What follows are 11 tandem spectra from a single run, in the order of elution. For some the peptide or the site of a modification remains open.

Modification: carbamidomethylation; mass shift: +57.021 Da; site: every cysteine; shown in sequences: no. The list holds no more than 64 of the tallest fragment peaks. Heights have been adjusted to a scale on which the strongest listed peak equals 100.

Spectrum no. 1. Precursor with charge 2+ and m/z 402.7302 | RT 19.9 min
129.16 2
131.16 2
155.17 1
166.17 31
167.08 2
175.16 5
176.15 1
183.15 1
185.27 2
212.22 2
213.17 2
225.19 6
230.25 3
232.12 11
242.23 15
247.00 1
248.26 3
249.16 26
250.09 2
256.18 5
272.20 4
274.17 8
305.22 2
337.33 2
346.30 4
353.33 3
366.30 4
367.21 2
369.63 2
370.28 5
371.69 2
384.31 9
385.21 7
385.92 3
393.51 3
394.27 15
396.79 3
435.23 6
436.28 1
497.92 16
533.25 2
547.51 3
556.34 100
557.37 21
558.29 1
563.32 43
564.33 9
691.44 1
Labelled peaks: nothing assigned
Top hit: no peptide assigned

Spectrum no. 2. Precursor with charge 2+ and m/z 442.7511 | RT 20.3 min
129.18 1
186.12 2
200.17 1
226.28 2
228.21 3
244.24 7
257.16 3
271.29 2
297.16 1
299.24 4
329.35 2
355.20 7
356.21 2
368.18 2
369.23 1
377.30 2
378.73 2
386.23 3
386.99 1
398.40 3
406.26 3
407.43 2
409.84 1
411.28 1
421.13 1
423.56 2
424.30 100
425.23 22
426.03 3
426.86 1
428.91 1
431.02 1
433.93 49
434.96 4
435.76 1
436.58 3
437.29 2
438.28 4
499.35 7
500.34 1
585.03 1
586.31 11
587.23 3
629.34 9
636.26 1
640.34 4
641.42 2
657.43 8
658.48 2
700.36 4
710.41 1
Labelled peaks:
499.35	y4
586.31	y5 +S
657.43	y6 +A
228.21	b3 +AGV
299.24	b4 +A
386.23	b5 +S
640.34	y6-NH3
433.93	prec-H2O^2
500.34	y4 isotope
587.23	y5 isotope
658.48	y6 isotope
Top hit: AGVASPVQR (0.90)
Calculated monoisotopic mass: 883.4876 Da
Precursor mass error: +0.1 ppm
Explained intensity: 31%
Order not fixed by the main ion series: A1-V3, P6-R9

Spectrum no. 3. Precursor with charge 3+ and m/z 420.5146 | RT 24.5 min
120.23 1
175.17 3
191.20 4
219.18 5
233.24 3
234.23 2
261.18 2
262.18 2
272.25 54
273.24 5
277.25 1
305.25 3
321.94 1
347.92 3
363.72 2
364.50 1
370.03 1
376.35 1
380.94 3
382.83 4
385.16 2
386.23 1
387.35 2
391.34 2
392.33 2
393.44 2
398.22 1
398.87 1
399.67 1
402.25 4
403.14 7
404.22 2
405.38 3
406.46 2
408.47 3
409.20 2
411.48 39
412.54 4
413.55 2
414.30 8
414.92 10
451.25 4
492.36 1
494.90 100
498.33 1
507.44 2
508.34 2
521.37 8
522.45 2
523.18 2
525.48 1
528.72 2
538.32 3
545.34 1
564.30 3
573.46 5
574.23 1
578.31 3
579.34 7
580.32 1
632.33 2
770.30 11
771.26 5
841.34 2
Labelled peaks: nothing assigned
Top hit: unidentified

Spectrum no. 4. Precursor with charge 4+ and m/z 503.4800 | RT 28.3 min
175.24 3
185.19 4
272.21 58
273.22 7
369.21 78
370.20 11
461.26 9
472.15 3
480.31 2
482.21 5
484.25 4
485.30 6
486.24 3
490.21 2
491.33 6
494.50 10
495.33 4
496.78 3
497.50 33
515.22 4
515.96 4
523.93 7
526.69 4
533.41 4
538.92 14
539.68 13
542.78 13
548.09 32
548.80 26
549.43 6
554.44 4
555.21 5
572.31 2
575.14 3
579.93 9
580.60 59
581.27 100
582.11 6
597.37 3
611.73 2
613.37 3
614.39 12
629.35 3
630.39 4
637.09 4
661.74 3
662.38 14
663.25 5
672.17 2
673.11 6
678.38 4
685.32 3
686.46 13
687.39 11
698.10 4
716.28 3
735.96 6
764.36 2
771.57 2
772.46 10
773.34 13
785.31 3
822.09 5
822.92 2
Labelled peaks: nothing assigned
Top hit: none found

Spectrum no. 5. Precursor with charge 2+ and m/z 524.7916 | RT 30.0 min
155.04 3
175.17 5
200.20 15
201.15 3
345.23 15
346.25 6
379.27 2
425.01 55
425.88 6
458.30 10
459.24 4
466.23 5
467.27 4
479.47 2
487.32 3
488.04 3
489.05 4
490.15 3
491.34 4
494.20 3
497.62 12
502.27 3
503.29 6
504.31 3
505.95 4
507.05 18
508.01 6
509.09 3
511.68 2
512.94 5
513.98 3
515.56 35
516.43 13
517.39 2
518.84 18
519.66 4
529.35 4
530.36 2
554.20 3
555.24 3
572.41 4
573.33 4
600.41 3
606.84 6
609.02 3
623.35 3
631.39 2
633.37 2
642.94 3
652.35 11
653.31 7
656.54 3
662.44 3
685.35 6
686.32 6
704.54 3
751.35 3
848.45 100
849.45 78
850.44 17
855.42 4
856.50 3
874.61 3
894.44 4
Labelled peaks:
175.17	y1 +R
466.23	y4 +YAG
652.35	y5 +W
751.35	y6 +V
848.45	y7 +P
425.01	y7^2
200.20	b2 +AK
379.27	b4-NH3
855.42	b8-H2O
515.56	prec-H2O^2
Top hit: AKPVWYAGR selected as M+1 (0.75)

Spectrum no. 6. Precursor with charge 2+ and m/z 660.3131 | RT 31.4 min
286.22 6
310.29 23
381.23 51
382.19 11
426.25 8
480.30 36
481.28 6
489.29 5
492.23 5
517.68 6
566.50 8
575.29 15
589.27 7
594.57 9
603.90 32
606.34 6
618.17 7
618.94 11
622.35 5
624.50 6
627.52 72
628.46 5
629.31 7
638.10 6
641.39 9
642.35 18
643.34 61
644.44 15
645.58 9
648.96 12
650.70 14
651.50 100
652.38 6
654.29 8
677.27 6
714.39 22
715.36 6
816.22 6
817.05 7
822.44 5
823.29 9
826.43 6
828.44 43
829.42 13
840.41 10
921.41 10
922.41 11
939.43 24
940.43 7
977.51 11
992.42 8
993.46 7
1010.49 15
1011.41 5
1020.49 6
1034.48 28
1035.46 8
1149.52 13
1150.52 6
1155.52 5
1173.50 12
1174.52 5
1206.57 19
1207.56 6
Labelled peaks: nothing assigned
Top hit: no reliable match

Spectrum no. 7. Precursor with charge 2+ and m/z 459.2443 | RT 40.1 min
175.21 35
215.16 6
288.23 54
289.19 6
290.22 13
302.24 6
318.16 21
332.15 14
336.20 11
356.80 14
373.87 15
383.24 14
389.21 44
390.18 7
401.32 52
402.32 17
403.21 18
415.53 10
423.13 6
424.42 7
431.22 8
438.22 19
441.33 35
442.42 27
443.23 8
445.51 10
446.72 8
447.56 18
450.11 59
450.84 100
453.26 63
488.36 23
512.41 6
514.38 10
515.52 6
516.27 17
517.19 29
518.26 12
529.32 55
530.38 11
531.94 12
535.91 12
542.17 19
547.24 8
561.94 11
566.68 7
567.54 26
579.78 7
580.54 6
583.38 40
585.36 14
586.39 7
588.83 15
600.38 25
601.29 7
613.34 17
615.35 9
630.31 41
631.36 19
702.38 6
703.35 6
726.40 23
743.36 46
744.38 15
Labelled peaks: nothing assigned
Top hit: no reliable match

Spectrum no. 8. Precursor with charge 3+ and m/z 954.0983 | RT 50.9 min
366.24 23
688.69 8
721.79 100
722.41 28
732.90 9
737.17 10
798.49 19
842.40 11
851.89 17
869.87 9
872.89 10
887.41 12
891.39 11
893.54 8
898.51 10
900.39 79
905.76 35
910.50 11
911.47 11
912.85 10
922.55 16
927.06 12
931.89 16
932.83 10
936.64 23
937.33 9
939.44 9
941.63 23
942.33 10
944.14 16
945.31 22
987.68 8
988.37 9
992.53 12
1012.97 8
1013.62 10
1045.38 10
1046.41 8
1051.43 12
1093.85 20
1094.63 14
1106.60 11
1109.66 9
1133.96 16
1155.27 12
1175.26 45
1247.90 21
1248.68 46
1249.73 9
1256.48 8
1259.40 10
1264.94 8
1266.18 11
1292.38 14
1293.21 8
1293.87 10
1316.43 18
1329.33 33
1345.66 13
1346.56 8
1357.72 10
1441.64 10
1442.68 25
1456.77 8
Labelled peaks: nothing assigned
Top hit: no peptide assigned

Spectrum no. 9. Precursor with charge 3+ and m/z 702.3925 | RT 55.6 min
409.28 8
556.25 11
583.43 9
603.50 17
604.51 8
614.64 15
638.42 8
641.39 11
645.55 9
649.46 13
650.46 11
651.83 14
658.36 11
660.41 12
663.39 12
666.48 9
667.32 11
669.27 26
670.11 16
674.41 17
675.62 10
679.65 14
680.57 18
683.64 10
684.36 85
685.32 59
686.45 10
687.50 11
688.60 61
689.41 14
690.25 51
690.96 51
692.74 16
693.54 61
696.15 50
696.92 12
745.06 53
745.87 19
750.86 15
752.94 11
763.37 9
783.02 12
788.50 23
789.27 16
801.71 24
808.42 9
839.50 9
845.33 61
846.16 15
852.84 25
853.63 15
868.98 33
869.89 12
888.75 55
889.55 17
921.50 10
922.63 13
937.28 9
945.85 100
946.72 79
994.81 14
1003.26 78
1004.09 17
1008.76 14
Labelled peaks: nothing assigned
Top hit: no reliable match

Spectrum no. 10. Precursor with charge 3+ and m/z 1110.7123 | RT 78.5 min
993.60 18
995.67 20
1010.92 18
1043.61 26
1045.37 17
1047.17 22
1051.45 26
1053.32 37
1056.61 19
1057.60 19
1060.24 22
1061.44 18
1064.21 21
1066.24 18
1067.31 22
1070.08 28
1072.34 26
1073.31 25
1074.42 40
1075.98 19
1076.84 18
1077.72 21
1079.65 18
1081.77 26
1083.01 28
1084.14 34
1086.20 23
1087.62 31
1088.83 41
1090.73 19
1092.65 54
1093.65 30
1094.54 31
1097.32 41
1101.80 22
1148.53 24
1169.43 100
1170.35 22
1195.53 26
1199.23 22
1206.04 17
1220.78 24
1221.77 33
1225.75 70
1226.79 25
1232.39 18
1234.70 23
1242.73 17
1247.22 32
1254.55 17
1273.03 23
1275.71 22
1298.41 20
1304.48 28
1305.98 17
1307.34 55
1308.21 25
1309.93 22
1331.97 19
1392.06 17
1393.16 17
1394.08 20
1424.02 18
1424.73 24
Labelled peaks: nothing assigned
Top hit: no reliable match

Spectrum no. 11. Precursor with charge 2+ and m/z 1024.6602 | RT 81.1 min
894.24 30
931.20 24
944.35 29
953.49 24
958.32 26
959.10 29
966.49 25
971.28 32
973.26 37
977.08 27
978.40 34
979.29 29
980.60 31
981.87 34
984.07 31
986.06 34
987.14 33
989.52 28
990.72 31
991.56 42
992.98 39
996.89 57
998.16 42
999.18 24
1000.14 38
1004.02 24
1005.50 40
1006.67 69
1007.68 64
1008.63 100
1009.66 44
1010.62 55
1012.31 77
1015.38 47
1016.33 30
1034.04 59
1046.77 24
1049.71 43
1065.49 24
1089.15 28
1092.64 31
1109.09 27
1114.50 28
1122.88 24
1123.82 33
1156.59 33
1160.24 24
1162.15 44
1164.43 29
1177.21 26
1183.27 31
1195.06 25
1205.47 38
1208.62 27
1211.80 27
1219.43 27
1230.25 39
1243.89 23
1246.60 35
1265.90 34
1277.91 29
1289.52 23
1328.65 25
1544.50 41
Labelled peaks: nothing assigned
Top hit: not identified

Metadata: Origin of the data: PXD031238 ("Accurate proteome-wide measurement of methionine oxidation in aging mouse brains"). Derived from Mus musculus. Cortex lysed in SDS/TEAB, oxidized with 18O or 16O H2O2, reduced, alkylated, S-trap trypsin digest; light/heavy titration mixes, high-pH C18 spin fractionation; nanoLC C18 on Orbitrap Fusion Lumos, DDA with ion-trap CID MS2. Proteolysis: trypsin. Instrument: Orbitrap Fusion Lumos, CID. Fragments were measured at unit resolution, so match them within 0.5 m/z.